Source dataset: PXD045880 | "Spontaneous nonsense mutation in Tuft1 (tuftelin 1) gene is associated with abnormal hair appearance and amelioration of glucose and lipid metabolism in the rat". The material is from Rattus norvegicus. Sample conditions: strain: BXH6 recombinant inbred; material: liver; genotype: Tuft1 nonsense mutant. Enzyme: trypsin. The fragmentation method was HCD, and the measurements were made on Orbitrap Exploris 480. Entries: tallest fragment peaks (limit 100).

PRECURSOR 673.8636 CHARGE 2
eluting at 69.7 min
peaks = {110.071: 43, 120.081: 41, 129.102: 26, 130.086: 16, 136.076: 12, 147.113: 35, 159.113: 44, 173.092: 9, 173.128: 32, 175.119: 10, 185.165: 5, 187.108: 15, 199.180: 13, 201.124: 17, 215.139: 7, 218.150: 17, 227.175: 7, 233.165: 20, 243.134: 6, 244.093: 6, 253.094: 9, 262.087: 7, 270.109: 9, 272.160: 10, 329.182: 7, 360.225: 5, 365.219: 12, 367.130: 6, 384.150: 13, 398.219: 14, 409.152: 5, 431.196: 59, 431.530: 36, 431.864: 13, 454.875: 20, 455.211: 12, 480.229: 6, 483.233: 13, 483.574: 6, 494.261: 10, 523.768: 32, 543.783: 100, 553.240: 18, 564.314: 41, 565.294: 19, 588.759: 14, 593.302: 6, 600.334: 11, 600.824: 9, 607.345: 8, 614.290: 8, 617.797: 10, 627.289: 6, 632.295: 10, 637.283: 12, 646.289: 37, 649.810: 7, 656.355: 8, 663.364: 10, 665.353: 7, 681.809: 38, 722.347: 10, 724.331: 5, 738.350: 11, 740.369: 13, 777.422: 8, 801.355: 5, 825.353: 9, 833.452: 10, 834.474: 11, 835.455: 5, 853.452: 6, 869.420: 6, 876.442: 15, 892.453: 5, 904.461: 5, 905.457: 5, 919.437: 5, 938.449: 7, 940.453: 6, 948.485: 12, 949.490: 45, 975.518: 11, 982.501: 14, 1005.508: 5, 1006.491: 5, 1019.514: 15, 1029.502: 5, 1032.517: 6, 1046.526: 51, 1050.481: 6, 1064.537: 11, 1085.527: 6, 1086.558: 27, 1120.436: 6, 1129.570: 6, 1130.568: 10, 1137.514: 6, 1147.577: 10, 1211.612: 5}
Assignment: FLHDNIIEFAK (firm)
Modified residues: none
Monoisotopic mass: 1345.7030 Da
Bond coverage: 9 of 10
Peak identities:
immonium H: 110.071
immonium F: 120.081
y1-H2O: 129.102
y1-NH3: 130.086
y1: 147.113
y2-NH3: 201.124
y2: 218.150
a2: 233.165
y3: 365.219
b3: 398.219
y4: 494.261
y9^2: 543.783
b9^2: 565.294
y5: 607.345
b5: 627.289
p-NH3^2: 665.353
b6: 740.369
y7: 834.474
b7-H2O: 835.455
b7: 853.452
y8: 949.490
b8: 982.501
y9: 1086.558
b9: 1129.570